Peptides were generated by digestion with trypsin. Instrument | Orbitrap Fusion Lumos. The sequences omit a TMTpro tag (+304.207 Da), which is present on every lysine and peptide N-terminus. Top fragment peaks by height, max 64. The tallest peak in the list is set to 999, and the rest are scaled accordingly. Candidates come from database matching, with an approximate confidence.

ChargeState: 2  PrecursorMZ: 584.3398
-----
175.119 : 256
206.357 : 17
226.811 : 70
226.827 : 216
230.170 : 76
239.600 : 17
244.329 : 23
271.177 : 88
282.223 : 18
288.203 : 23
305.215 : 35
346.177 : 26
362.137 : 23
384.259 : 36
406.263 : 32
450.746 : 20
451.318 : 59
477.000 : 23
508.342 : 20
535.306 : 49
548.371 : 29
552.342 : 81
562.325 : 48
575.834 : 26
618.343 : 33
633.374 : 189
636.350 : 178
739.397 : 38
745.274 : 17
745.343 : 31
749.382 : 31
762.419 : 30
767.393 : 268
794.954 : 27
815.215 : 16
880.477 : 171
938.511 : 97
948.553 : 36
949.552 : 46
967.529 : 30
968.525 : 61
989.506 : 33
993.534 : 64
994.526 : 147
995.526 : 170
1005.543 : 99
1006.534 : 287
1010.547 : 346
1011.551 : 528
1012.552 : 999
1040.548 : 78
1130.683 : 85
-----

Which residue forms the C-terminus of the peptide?
Residue: arginine (R).

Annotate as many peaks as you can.
175.119 y1 +R
288.203 y2 +L
633.374 y5 +TMI
762.419 y6 +E
406.263 b1 +T
535.306 b2 +E
636.350 b3 +T
767.393 b4 +M
880.477 b5 +I
271.177 y2-NH3
384.259 y3-NH3
618.343 b3-H2O
749.382 b4-H2O
739.397 a4
346.177 internal-TMI
362.137 internal-ETM
305.215 intact tag

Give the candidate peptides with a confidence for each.
TETMILR
Chance of being right: 99%
Other candidates: none close